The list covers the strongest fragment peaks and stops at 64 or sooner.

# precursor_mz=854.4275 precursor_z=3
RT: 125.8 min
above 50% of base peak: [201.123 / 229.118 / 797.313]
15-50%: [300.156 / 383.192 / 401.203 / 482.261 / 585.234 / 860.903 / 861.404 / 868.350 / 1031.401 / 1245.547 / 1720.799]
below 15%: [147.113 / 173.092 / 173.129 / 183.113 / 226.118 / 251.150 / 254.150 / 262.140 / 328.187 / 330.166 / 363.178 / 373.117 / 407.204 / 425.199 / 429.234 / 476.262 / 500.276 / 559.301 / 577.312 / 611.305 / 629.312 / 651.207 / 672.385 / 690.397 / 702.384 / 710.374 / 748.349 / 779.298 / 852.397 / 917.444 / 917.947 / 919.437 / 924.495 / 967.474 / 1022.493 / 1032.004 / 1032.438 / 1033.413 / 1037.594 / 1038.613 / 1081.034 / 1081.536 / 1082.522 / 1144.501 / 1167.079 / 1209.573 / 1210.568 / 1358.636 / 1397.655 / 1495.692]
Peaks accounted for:
m/z 147.113: y1
m/z 262.140: y2
m/z 425.199: y3
m/z 585.234: y4
m/z 797.313: y6
m/z 868.350: y7
m/z 1144.501: y9
m/z 1245.547: y10
m/z 1358.636: y11
m/z 1495.692: y12
m/z 748.349: y12++
m/z 1720.799: y14
m/z 860.903: y14++
m/z 917.444: y15++
m/z 1081.034: y18++
m/z 1167.079: y20++
m/z 229.118: b2
m/z 300.156: b3
m/z 401.203: b4
m/z 500.276: b5
m/z 629.312: b6
m/z 779.298: y6-H2O
m/z 852.397: y14-NH3++
m/z 1022.493: y17-H2O++
m/z 383.192: b4-H2O
m/z 482.261: b5-H2O
m/z 611.305: b6-H2O
m/z 710.374: b7-H2O
m/z 201.123: a2
m/z 173.092: int AT
m/z 226.118: int PQ
m/z 251.150: int HL
m/z 328.187: int VEV
m/z 330.166: int TVE
m/z 363.178: int PQH
m/z 373.117: int PDC[Carbamidomethyl]
m/z 429.234: int TVEV
m/z 476.262: int LPQH
m/z 577.312: int PQHLT
m/z 651.207: int PDC[Carbamidomethyl]YD
m/z 690.397: int PQHLTL
m/z 861.404: y14++ isotope
m/z 917.947: y15++ isotope
m/z 1081.536: y18++ isotope
Best candidate: DIATVEVLPQHLTLYAPDC[Carbamidomethyl]YDK (99%)
Mods: carbamidomethylation on C19; Calculated monoisotopic mass: 2560.2519 Da; Precursor error: +3.4 ppm; Explained intensity: 82%

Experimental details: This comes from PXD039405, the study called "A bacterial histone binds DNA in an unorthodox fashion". Recorded for this sample: organism: Bdellovibrio bacteriovorus; material: cells; extract: whole cell extract; method: Q Exactive, HCD, 120 min gradient. Digestion enzyme: trypsin. Ions fragmented via HCD.